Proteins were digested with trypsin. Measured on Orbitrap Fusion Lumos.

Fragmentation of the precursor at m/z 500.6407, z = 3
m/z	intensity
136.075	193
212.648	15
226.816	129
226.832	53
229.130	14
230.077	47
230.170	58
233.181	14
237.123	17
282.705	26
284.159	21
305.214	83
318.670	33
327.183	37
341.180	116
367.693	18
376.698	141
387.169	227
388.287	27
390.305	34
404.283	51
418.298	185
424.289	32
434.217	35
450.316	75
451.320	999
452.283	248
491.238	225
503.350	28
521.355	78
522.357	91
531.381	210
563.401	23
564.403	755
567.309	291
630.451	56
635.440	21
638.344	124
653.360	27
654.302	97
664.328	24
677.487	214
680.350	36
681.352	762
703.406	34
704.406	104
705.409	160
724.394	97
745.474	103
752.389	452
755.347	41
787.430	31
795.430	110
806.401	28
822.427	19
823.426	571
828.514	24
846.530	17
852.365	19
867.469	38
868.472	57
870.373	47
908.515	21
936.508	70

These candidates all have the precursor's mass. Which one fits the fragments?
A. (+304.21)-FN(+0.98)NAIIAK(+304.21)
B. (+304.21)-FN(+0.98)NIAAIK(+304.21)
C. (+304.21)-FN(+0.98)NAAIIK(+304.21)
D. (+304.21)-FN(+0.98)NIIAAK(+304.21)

Option C.

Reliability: confident, 98%
What each peak is: 230.077 (int(N(+0.98)N)); 282.705 (y2++); 305.214 (intact tag); 424.289 (a1+); 451.320 (y1+); 452.283 (b1+); 564.403 (y2+); 567.309 (b2+); 653.360 (a3+); 664.328 (b3-NH3+); 677.487 (y3+); 681.352 (b3+); 724.394 (a4+); 752.389 (b4+); 795.430 (a5+); 806.401 (b5-NH3+); 823.426 (b5+); 908.515 (a6+); 936.508 (b6+)